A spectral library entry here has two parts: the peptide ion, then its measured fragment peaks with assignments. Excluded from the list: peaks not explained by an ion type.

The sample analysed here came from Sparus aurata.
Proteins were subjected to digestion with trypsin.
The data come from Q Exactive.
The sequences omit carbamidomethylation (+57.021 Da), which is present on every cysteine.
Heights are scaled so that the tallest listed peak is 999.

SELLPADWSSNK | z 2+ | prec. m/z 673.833
102.055 122 <imm(E)>,
129.102 170 <y1-H2O>,
130.086 50 <y1-NH3>,
141.102 46 <internal PA-CO>,
147.112 135 <y1>,
159.091 94 <imm(W)>,
169.097 68 <internal PA>,
183.149 44 <internal LP-CO>,
189.086 195 <a2>,
199.180 90 <internal LL-CO>,
211.143 45 <internal LP>,
215.139 46 <internal EL-CO>,
217.081 999 <b2>,
225.123 37 <internal EL-H2O>,
227.174 37 <internal LL>,
243.133 56 <internal EL>,
274.118 46 <internal WS>,
284.123 93 <internal PAD>,
302.170 40 <a3>,
312.154 36 <b3-H2O>,
330.165 724 <b3>,
348.187 58 <y3>,
435.219 97 <y4>,
443.250 36 <b4>,
452.710 123 <y8^2>,
557.232 42 <internal PADWS>,
621.299 144 <y5>,
736.325 69 <y6>,
807.358 60 <y7>,
886.403 38 <y8-H2O>,
887.390 48 <y8-NH3>,
904.413 820 <y8>,
1017.495 89 <y9>,
1130.585 35 <y10>
Chance of being right: 0.99

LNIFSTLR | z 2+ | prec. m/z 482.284
74.060 90 <imm(T)>,
86.097 999 <imm(L/I)>,
87.055 55 <imm(N)>,
112.087 20 <imm(R-NH3)>,
120.080 160 <imm(F)>,
158.092 17 <y1-NH3>,
175.118 118 <y1>,
187.143 17 <internal TL-CO>,
197.127 23 <internal TL-H2O>,
200.138 82 <a2>,
211.106 65 <b2-NH3>,
215.138 21 <internal TL>,
228.133 280 <b2>,
233.163 25 <internal IF-CO>,
261.159 12 <internal IF>,
271.175 20 <y2-NH3>,
288.202 24 <y2>,
341.217 15 <b3>,
389.249 15 <y3>,
476.280 152 <y4>,
623.347 174 <y5>,
736.430 112 <y6>,
833.445 11 <y7-NH3>,
850.472 37 <y7>
Chance of being right: 0.99

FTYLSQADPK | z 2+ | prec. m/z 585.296
84.044 79 <imm(Q-NH3)>,
84.081 204 <imm(K-NH3)>,
86.096 420 <imm(L/I)>,
88.039 22 <imm(D)>,
101.071 90 <imm(Q)>,
101.107 41 <imm(K)>,
120.080 833 <imm(F)>,
129.101 223 <y1-H2O>,
130.085 93 <y1-NH3>,
136.075 773 <imm(Y)>,
147.112 250 <y1>,
173.127 40 <internal LS-CO>,
183.111 22 <internal LS-H2O>,
201.122 61 <internal LS>,
216.096 120 <internal SQ>,
221.127 465 <a2>,
226.153 122 <y2-H2O>,
231.111 211 <b2-H2O>,
237.122 115 <internal TY-CO>,
244.164 999 <y2>,
247.106 56 <internal TY-H2O>,
249.122 197 <b2>,
249.158 149 <internal YL-CO>,
265.116 91 <internal TY>,
277.153 54 <internal YL>,
287.132 31 <internal SQA>,
315.128 59 <internal QAD>,
329.180 18 <internal LSQ>,
359.190 44 <y3>,
378.199 22 <internal TYL>,
394.173 200 <b3-H2O>,
402.159 139 <internal SQAD>,
412.184 49 <b3>,
430.227 45 <y4>,
558.283 35 <y5>,
645.316 353 <y6>,
758.398 212 <y7>,
921.465 239 <y8>,
1022.507 48 <y9>
Chance of being right: 0.99

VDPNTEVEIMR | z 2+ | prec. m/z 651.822
102.055 249 <imm(E)>,
104.053 73 <imm(M)>,
112.087 114 <imm(R-NH3)>,
158.092 78 <y1-NH3>,
175.118 775 <y1>,
187.107 358 <a2>,
215.102 237 <b2>,
295.139 79 <internal PNT-H2O>,
306.158 172 <y2>,
313.149 236 <internal PNT>,
419.242 221 <y3>,
442.192 128 <internal PNTE>,
487.239 143 <y8-H2O^2>,
535.767 565 <y9-H2O^2>,
536.261 550 <y9-NH3^2>,
544.771 927 <y9^2>,
548.283 516 <y4>,
647.351 747 <y5>,
776.393 540 <y6>,
877.440 999 <y7>,
973.476 120 <y8-H2O>,
974.458 233 <y8-NH3>,
991.482 729 <y8>,
1088.535 501 <y9>
Chance of being right: 0.99